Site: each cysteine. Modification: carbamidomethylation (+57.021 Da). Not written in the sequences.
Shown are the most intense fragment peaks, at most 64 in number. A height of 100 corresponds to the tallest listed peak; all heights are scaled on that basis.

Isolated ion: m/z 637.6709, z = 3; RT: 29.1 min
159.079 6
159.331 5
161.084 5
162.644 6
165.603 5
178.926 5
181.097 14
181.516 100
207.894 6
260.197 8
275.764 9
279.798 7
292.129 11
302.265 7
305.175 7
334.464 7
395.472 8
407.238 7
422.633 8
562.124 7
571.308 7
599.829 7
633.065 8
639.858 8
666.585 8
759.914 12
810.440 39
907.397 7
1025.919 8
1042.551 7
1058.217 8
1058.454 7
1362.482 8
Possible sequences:
1. YQTALHRPPDTLEELK (60%)
Marked peaks:
y14²⁺	810.440
y13²⁺	759.914
b2	292.129
y2	260.197

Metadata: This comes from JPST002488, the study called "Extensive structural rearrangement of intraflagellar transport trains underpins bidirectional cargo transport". Species: Chlamydomonas reinhardtii. Conditions of this sample: strain: CC-4422 (dhc1b-3, mt+); genotype: dhc1b-3 temperature-sensitive dynein-2 heavy chain mutant; material: cilia; treatment: 34 °C for 10 hours, in situ DSSO cross-linking; medium: Tris-acetate-phosphate (TAP); extract: DSSO cross-linked peptides, size exclusion chromatography fraction; fraction: SEC C4. The peptides result from digestion with trypsin. The peptides were measured on Orbitrap Eclipse.